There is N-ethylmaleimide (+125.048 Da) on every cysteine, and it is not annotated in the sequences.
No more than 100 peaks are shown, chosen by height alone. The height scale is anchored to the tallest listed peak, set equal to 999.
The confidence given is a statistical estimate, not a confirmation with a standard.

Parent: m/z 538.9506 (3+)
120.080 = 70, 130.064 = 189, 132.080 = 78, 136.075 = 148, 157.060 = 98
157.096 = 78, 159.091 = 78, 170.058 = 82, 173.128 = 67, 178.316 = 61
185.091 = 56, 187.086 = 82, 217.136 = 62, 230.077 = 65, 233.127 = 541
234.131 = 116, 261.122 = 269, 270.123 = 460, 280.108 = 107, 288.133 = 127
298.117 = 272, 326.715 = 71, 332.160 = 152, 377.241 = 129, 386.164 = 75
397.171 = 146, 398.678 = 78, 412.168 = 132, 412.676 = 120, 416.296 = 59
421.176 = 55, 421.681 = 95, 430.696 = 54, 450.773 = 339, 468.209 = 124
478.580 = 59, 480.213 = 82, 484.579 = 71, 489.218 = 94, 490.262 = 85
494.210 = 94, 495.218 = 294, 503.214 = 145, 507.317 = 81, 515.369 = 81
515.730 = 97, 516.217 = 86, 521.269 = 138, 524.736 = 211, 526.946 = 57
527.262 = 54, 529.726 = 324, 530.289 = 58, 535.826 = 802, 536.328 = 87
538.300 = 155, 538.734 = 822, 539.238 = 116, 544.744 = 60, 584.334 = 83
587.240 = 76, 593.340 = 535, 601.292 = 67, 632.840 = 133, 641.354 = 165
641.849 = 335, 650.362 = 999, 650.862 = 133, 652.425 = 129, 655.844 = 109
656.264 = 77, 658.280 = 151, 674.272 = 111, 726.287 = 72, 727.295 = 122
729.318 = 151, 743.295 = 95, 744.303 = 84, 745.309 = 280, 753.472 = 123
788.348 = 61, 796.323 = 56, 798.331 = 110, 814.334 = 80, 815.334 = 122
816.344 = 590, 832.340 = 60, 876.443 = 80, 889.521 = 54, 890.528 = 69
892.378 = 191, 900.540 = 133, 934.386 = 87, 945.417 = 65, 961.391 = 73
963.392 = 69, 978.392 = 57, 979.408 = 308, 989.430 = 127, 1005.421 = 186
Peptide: EWNDGLFTHVLRK - confident, 99%
Chemical formula: C74H111N21O20 | Calculated mass: 1613.8314 Da | Error: -0.9 ppm | Bond coverage: 9 of 12
What each peak is: [(120.08, "imm F"), (159.09, "imm W"), (288.13, "a_2"), (298.12, "b_2-H2O"), (326.72, "y_5++"), (377.24, "y_6++"), (416.30, "y_3"), (450.77, "y_7++"), (507.32, "y_8++"), (515.37, "y_4"), (535.83, "y_9++"), (536.33, "y_9++ isotope"), (584.33, "y_10-H2O++"), (593.34, "y_10++"), (641.35, "y_11-H2O++"), (641.85, "y_11-NH3++"), (650.36, "y_11++"), (650.86, "y_11++ isotope"), (652.43, "y_5"), (753.47, "y_6"), (900.54, "y_7"), (945.42, "b_8-H2O")]

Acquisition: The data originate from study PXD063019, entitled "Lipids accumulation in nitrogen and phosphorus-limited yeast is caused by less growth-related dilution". The study covers Yarrowia lipolytica and Rhodotorula toruloides. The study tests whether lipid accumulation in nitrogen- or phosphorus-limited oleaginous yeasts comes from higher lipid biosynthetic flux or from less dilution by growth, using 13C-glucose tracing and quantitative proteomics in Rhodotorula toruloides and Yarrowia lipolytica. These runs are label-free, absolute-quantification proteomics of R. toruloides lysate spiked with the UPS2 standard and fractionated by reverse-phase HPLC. Experimental condition: strain: IFO0880; material: cells; method: label-free data-dependent acquisition, Orbitrap Fusion Lumos. Digestion enzyme: trypsin. The method of fragmentation was HCD.